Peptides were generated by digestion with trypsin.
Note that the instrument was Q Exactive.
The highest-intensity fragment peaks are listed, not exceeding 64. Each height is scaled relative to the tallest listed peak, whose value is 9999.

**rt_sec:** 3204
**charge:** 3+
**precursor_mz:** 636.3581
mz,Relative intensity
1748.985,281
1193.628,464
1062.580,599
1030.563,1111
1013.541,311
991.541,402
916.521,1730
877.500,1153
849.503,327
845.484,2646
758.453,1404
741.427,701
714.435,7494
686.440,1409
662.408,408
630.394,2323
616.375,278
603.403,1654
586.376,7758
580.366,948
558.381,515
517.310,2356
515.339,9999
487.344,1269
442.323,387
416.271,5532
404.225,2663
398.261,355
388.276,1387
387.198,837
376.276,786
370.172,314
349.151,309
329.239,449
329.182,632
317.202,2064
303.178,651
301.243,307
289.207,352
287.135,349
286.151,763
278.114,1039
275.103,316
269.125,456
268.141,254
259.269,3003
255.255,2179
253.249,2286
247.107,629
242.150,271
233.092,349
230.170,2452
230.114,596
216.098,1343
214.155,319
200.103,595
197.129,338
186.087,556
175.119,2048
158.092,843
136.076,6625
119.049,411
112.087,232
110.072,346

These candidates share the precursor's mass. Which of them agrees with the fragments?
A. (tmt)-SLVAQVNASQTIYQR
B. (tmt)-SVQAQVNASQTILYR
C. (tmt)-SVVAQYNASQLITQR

It's C: (tmt)-SVVAQYNASQLITQR. Matched ions (b and y): 3 for A, 3 for B and 18 for C.

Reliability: confident, 99%
Fragment assignments: 175.119 [y1+] | 303.178 [y2+] | 404.225 [y3+] | 517.310 [y4+] | 630.394 [y5+] | 758.453 [y6+] | 845.484 [y7+] | 916.521 [y8+] | 1030.563 [y9+] | 1193.628 [y10+] | 317.202 [b1+] | 416.271 [b2+] | 515.339 [b3+] | 586.376 [b4+] | 714.435 [b5+] | 877.500 [b6+] | 991.541 [b7+] | 1062.580 [b8+] | 158.092 [y1-NH3+] | 286.151 [y2-NH3+] | 387.198 [y3-NH3+] | 741.427 [y6-NH3+] | 1013.541 [y9-NH3+] | 398.261 [b2-H2O+] | 289.207 [a1+] | 388.276 [a2+] | 487.344 [a3+] | 558.381 [a4+] | 686.440 [a5+] | 849.503 [a6+] | 186.087 [int(NA)] | 200.103 [int(AQ)] | 214.155 [int(QL-CO)] | 216.098 [int(SQ)] | 230.114 [int(TQ)] | 242.150 [int(QL)] | 269.125 [int(ASQ-H2O)] | 278.114 [int(YN)] | 287.135 [int(ASQ)] | 329.182 [int(SQL)] | 349.151 [int(YNA)] | 112.087 [R-NH3 immonium] | 136.076 [Y immonium] | 230.170 [tag ion]